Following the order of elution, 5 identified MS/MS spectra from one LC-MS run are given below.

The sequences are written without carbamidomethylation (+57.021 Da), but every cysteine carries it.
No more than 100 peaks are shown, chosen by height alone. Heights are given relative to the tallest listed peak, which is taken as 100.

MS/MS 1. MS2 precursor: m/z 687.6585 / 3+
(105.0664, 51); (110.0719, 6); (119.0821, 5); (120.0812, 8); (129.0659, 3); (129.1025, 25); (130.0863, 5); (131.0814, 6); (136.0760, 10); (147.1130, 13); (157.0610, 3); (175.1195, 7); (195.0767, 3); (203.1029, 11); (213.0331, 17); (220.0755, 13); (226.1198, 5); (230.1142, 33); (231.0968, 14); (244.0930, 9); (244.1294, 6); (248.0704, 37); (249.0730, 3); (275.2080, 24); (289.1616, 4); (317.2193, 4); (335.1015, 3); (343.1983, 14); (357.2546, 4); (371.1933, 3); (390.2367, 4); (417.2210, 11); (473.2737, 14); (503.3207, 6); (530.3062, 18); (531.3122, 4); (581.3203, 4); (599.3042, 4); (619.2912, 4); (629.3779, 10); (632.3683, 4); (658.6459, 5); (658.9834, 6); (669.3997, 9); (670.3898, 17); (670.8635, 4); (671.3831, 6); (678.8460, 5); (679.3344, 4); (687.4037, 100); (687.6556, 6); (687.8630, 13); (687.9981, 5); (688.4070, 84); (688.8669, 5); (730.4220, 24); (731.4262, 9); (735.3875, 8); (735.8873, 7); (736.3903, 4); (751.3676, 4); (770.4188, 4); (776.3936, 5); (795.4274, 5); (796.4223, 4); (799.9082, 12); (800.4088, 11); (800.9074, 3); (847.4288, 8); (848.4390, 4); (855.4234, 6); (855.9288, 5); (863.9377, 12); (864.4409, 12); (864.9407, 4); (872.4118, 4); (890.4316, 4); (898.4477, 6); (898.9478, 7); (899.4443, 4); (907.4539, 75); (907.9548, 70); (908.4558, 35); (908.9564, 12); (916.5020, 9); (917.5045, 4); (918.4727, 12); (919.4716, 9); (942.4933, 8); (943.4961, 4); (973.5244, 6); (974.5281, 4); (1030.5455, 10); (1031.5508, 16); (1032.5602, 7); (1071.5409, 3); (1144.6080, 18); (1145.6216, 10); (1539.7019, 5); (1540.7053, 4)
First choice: SCSQEERIEFYELDKK
ID confidence: almost certain
Fragment matches: immonium F 120.0812 | y(1)-H2O 129.1025 | y(1)-NH3 130.0863 | immonium Y 136.0760 | y(1) 147.1130 | a(2) 220.0755 | b(2) 248.0704 | b(2) isotope 249.0730 | y(2) 275.2080 | b(3) 335.1015 | y(3) 390.2367 | y(4) 503.3207 | y(5) 632.3683 | y(15)³⁺ 658.6459 | y(15)³⁺ isotope 658.9834 | y(10)²⁺ 670.8635 | prec³⁺ 687.6556 | y(11)²⁺ 735.3875 | y(11)²⁺ isotope 735.8873 | y(11)²⁺ 2nd isotope 736.3903 | y(6) 795.4274 | y(12)²⁺ 799.9082 | y(12)²⁺ isotope 800.4088 | y(12)²⁺ 2nd isotope 800.9074 | y(13)-NH3²⁺ 855.4234 | y(13)-NH3²⁺ isotope 855.9288 | y(13)²⁺ 863.9377 | y(13)²⁺ isotope 864.4409 | y(13)²⁺ 2nd isotope 864.9407 | y(14)-H2O²⁺ 898.4477 | y(14)-H2O²⁺ isotope 898.9478 | y(14)-H2O²⁺ 2nd isotope 899.4443 | y(14)²⁺ 907.4539 | y(14)²⁺ isotope 907.9548 | y(14)²⁺ 2nd isotope 908.4558 | y(14)²⁺ 3rd isotope 908.9564 | y(7) 942.4933 | y(7) isotope 943.4961 | y(8) 1071.5409
Probable second peptide in the scan: TENGGWTVIQNR/2 at m/z 687.84, with y(1) 175.1195 | b(2) 231.0968 | y(2) 289.1616 | y(3) 417.2210 | y(4) 530.3062 | y(5) 629.3779 | y(6) 730.4220 | y(7) 916.5020 | y(8) 973.5244 | y(9) 1030.5455

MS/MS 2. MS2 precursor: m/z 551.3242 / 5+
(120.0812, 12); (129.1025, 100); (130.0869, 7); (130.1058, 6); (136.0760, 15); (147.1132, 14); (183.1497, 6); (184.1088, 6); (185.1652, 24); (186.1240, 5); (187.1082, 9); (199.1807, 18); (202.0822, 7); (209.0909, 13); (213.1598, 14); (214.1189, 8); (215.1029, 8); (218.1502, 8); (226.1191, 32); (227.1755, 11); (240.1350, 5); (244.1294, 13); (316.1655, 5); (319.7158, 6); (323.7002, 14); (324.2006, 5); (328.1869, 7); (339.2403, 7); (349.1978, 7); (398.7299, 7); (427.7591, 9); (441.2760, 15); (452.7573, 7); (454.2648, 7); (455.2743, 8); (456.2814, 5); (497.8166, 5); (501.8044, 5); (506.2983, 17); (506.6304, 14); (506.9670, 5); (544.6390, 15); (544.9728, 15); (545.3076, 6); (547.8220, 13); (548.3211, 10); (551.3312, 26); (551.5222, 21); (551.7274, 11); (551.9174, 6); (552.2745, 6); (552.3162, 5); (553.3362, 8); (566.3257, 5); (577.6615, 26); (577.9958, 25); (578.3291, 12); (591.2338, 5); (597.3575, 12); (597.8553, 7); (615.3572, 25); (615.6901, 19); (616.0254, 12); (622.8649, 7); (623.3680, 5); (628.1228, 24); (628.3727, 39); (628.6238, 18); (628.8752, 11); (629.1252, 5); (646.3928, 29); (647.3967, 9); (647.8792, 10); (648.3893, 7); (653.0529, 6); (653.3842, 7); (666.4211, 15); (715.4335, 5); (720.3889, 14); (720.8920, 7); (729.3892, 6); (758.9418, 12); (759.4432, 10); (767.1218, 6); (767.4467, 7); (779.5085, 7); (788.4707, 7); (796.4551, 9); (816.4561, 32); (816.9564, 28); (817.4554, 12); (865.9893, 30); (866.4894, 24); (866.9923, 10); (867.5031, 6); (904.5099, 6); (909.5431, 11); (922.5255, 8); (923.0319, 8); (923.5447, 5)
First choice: DKPLKDVIIVDSGKIEVEKPFAIAK
ID confidence: almost certain
Fragment matches: immonium F 120.0812 | y(1)-H2O 129.1025 | y(1)-NH3 130.0869 | y(1)-H2O isotope 130.1058 | y(1) 147.1132 | internal-VI-CO 185.1652 | internal-GK 186.1240 | internal-DV-CO 187.1082 | internal-II-CO 199.1807 | internal-VI 213.1598 | internal-DV 215.1029 | y(2) 218.1502 | b(2)-H2O 226.1191 | internal-II 227.1755 | b(2) 244.1294 | internal-PFA 316.1655 | y(6)²⁺ 323.7002 | y(6)²⁺ isotope 324.2006 | internal-DVI 328.1869 | internal-KPL 339.2403 | b(6)²⁺ 349.1978 | b(7)²⁺ 398.7299 | b(4) 454.2648 | b(8)²⁺ 455.2743 | internal-LKDV 456.2814 | y(9)²⁺ 501.8044 | y(14)³⁺ 506.2983 | y(14)³⁺ isotope 506.6304 | y(14)³⁺ 2nd isotope 506.9670 | y(15)³⁺ 544.6390 | y(15)³⁺ isotope 544.9728 | y(15)³⁺ 2nd isotope 545.3076 | internal-PLKDV 553.3362 | y(10)²⁺ 566.3257 | y(16)³⁺ 577.6615 | y(16)³⁺ isotope 577.9958 | y(16)³⁺ 2nd isotope 578.3291 | y(17)³⁺ 615.3572 | y(17)³⁺ isotope 615.6901 | y(17)³⁺ 2nd isotope 616.0254 | y(11)²⁺ 622.8649 | y(11)²⁺ isotope 623.3680 | y(6) 646.3928 | y(6) isotope 647.3967 | y(18)³⁺ 653.0529 | y(18)³⁺ isotope 653.3842 | internal-PLKDVI 666.4211 | y(14)²⁺ 758.9418 | y(14)²⁺ isotope 759.4432 | y(21)³⁺ 767.1218 | b(7) 796.4551 | y(15)²⁺ 816.4561 | y(15)²⁺ isotope 816.9564 | y(15)²⁺ 2nd isotope 817.4554 | y(16)²⁺ 865.9893 | y(16)²⁺ isotope 866.4894 | y(16)²⁺ 2nd isotope 866.9923 | b(8) 909.5431 | y(17)²⁺ 922.5255 | y(17)²⁺ isotope 923.0319

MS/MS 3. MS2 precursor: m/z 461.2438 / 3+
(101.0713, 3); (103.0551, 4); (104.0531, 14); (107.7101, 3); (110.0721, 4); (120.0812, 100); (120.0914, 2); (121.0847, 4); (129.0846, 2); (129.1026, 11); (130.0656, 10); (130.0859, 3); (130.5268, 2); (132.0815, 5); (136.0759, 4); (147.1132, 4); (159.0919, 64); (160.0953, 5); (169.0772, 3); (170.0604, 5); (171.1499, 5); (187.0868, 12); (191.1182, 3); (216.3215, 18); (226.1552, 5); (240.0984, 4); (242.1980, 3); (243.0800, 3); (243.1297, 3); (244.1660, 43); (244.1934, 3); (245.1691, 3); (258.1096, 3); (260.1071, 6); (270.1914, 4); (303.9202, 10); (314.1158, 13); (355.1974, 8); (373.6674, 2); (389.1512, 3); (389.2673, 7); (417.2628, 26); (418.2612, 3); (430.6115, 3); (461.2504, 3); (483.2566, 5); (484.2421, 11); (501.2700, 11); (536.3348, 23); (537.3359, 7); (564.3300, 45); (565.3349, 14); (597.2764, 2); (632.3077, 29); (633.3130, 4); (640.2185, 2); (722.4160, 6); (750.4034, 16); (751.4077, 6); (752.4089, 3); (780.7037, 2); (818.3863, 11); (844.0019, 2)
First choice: RLFFWMQEPK
ID confidence: almost certain
Fragment matches: immonium Q 101.0713 | immonium M 104.0531 | immonium F 120.0812 | immonium F isotope 121.0847 | y(1)-H2O 129.1026 | y(1)-NH3 130.0859 | y(1) 147.1132 | immonium W 159.0919 | immonium W isotope 160.0953 | y(2)-H2O 226.1552 | internal-QE-H2O 240.0984 | a(2) 242.1980 | y(2) 244.1660 | y(2) isotope 245.1691 | internal-QE 258.1096 | internal-MQ 260.1071 | b(2) 270.1914 | y(3)-H2O 355.1974 | internal-MQE 389.1512 | a(3) 389.2673 | b(3) 417.2628 | y(4)-H2O 483.2566 | y(4)-NH3 484.2421 | y(4) 501.2700 | a(4) 536.3348 | a(4) isotope 537.3359 | b(4) 564.3300 | b(4) isotope 565.3349 | y(5) 632.3077 | y(5) isotope 633.3130 | a(5) 722.4160 | b(5) 750.4034 | b(5) isotope 751.4077 | b(5) 2nd isotope 752.4089 | y(6) 818.3863

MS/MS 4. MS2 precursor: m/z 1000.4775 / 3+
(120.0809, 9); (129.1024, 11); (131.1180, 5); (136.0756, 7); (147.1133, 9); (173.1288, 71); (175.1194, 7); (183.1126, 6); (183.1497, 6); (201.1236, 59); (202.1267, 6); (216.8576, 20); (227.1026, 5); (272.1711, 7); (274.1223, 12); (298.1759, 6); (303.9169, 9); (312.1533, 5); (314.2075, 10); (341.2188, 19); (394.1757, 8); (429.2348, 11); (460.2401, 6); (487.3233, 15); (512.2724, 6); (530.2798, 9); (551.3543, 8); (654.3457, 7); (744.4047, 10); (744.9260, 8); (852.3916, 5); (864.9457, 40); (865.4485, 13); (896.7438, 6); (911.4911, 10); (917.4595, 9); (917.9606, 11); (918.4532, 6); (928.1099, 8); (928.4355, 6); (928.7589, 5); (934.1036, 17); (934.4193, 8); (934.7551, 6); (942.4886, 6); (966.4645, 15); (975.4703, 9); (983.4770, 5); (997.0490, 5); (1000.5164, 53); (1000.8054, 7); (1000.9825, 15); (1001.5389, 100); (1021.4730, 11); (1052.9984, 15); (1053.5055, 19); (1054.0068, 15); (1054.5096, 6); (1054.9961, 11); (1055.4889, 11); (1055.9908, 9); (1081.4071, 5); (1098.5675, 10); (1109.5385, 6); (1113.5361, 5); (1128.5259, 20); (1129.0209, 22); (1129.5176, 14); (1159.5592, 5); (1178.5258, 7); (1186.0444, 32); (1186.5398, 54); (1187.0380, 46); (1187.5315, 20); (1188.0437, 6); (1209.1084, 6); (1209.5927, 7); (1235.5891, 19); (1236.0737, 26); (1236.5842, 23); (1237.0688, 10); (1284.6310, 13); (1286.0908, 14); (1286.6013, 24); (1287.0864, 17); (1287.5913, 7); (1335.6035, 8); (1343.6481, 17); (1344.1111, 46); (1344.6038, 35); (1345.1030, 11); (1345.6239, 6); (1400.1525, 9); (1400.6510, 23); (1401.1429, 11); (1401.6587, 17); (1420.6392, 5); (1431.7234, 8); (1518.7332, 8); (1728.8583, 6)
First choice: SLLDTVDFCDTWERLEECKDAGLVK
ID confidence: highly likely
Fragment matches: immonium F 120.0809 | y(1)-H2O 129.1024 | y(1) 147.1133 | a(2) 173.1288 | b(2)-H2O 183.1126 | b(2) 201.1236 | b(2) isotope 202.1267 | b(3) 314.2075 | internal-AGLV 341.2188 | b(4) 429.2348 | y(5) 487.3233 | b(5)-H2O 512.2724 | b(5) 530.2798 | y(15)²⁺ 917.4595 | y(15)²⁺ isotope 917.9606 | y(16)-NH3²⁺ 966.4645 | y(17)²⁺ 1054.9961 | y(17)²⁺ isotope 1055.4889 | y(17)²⁺ 2nd isotope 1055.9908 | y(18)²⁺ 1128.5259 | y(18)²⁺ isotope 1129.0209 | y(18)²⁺ 2nd isotope 1129.5176 | y(19)²⁺ 1186.0444 | y(19)²⁺ isotope 1186.5398 | y(19)²⁺ 2nd isotope 1187.0380 | y(19)²⁺ 3rd isotope 1187.5315 | y(20)²⁺ 1235.5891 | y(21)²⁺ 1286.0908 | y(21)²⁺ isotope 1286.6013 | y(23)²⁺ 1400.1525 | y(23)²⁺ isotope 1400.6510 | y(23)²⁺ 2nd isotope 1401.1429

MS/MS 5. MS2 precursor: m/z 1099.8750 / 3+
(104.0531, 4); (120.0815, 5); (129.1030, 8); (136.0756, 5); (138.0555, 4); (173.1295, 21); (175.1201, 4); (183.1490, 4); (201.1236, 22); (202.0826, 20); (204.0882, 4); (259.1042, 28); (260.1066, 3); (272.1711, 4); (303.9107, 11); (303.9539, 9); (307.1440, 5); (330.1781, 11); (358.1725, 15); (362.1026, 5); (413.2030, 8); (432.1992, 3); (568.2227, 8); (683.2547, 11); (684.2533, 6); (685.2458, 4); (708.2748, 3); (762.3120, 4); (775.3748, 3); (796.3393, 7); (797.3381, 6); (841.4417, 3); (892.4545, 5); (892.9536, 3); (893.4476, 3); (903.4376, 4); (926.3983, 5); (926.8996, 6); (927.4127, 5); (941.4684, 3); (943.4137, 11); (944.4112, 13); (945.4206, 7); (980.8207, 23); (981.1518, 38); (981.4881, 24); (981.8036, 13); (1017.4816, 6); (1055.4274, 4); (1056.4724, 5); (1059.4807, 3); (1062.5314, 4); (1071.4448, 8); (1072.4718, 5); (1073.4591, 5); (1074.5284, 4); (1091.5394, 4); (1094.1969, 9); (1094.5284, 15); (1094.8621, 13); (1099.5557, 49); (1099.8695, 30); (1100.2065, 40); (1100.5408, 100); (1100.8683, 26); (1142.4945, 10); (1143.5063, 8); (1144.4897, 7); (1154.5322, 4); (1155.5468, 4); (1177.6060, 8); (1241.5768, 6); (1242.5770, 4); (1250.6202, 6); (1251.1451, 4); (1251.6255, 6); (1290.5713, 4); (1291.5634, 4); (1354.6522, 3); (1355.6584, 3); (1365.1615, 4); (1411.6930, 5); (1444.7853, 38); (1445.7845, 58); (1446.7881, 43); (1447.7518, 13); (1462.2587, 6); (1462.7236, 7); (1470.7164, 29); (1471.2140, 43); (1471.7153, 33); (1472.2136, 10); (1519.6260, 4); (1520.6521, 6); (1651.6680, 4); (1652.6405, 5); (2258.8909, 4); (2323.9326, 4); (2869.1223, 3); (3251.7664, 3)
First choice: NSGVPDDIFKLDDLSVLDLSHNQLTECPR
ID confidence: almost certain
Fragment matches: immonium F 120.0815 | y(1) 175.1201 | b(2) 202.0826 | b(3) 259.1042 | b(3) isotope 260.1066 | y(2) 272.1711 | a(4) 330.1781 | b(4) 358.1725 | y(3) 432.1992 | y(6) 775.3748 | y(7) 903.4376 | y(16)²⁺ 941.4684 | y(8) 1017.4816 | prec-NH3³⁺ 1094.1969 | prec-NH3³⁺ isotope 1094.5284 | prec-NH3³⁺ 2nd isotope 1094.8621 | prec³⁺ 1099.8695 | prec³⁺ isotope 1100.2065 | prec³⁺ 2nd isotope 1100.5408 | prec³⁺ 3rd isotope 1100.8683 | y(9) 1154.5322 | y(10) 1241.5768 | y(10) isotope 1242.5770 | y(21)²⁺ 1250.6202 | y(11) 1354.6522 | y(23)-H2O²⁺ 1355.6584 | y(25)²⁺ 1470.7164 | y(25)²⁺ isotope 1471.2140 | y(25)²⁺ 2nd isotope 1471.7153 | y(25)²⁺ 3rd isotope 1472.2136

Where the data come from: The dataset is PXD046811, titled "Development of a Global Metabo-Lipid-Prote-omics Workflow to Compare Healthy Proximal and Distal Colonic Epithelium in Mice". Sample origin: Mus musculus. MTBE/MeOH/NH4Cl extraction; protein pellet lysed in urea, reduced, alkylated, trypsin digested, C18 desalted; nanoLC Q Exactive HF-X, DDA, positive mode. The sample: genotype: wild type; health: healthy. Enzyme used for proteolysis: trypsin. Acquisition details: instrument Q Exactive HF-X, fragmentation HCD.